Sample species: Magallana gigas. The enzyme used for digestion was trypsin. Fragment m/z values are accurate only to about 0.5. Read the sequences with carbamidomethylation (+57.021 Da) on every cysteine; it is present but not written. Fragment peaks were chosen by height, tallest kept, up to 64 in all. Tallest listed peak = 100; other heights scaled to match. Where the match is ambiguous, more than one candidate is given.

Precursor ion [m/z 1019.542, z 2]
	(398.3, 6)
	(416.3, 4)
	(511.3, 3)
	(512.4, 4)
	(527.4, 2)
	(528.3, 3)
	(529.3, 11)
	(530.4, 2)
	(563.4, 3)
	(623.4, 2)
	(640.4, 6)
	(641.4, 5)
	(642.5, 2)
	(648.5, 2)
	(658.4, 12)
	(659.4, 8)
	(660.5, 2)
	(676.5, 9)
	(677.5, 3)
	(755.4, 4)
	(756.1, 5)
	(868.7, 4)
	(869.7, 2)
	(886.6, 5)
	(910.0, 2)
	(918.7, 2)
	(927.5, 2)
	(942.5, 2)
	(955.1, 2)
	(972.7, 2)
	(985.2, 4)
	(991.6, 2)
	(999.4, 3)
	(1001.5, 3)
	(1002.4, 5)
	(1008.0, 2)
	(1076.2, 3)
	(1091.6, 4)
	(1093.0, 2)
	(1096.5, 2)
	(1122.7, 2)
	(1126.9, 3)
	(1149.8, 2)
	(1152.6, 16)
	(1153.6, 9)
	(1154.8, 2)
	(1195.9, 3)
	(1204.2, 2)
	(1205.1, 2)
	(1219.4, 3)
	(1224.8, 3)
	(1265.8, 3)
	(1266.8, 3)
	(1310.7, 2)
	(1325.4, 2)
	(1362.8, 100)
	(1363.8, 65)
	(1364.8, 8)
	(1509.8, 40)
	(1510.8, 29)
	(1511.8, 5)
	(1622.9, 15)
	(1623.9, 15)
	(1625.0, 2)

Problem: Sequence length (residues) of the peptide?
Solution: Number of residues: 18.

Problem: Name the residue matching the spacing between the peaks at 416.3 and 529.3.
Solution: The gap comes to 113.0. The residue that fits is leucine or isoleucine (L/I), residue mass 113.1.

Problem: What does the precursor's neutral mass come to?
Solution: The neutral mass is 2037.069 Da, from (m/z − 1.00728) × 2.

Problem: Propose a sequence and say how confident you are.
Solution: NSTIIFPLPIDVMATFMK 0.99

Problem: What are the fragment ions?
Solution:
m/z 942.5: y8
m/z 528.3: y9(2+)
m/z 1152.6: y10
m/z 1265.8: y11
m/z 1362.8: y12
m/z 1509.8: y13
m/z 1622.9: y14
m/z 416.3: b4
m/z 529.3: b5
m/z 676.5: b6
m/z 886.6: b8
m/z 1310.7: b12
m/z 398.3: b4-18
m/z 511.3: b5-18
m/z 512.4: b5-17
m/z 658.4: b6-18
m/z 648.5: a6
m/z 530.4: b5 iso1
m/z 677.5: b6 iso1
m/z 1153.6: y10 iso1
m/z 1266.8: y11 iso1
m/z 1363.8: y12 iso1
m/z 1510.8: y13 iso1
m/z 1623.9: y14 iso1

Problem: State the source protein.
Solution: Mechanosensory protein 2 (CGI_10014243, K1Q525), residues 337 to 354; the same sequence is also encoded elsewhere (other genes: 4).

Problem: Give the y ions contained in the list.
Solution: y8, y9, y10, y11, y12, y13 and y14.

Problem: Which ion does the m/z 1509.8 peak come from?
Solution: At m/z 1509.8 the ion is y13, which denotes the last 13 residues (FPLPIDVMATFMK), charge 1+.